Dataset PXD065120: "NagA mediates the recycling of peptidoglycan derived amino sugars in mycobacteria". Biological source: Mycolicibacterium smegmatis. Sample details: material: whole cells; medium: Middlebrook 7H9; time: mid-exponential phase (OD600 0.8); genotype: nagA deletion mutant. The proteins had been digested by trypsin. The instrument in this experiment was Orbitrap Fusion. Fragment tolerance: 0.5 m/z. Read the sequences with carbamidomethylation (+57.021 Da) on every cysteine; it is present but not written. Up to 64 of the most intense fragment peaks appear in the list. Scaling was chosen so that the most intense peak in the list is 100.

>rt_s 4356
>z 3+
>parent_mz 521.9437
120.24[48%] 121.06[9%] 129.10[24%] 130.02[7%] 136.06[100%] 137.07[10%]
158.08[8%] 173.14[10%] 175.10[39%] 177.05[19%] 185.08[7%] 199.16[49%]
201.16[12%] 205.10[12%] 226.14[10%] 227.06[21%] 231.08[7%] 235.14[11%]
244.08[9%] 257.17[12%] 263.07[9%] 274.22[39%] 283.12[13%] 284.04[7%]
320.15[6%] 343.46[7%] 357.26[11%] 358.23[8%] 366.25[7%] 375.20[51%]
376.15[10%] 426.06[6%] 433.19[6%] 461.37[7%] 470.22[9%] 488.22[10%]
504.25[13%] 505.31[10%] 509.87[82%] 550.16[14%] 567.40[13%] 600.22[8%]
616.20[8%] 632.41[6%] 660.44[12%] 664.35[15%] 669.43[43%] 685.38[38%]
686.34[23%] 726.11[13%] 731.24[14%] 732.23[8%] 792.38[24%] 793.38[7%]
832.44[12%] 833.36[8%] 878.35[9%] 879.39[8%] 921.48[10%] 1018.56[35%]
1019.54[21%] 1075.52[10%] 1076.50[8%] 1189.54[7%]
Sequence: ILGFDPEKNFEVR (0.99)
Elemental formula: C72H110N18O21; Monoisotopic mass: 1562.8093 Da; Precursor mass error: -0.0 ppm; Share of listed intensity explained: 46%; Protein's organism: Mycolicibacterium smegmatis; Stretches of unproven order: G3-F4, F10-E11
Fragment matches:
120.24  imm(F)
158.08  y1-NH3
175.10  y1
199.16  a2
227.06  b2
257.17  y2-NH3
274.22  y2
461.37  y7²⁺
509.87  y8²⁺
550.16  y4
567.40  y9²⁺
660.44  y11-H2O²⁺
664.35  y5
669.43  y11²⁺
726.11  y12²⁺
792.38  y6
793.38  y6 iso1
921.48  y7
1018.56  y8
1019.54  y8 iso1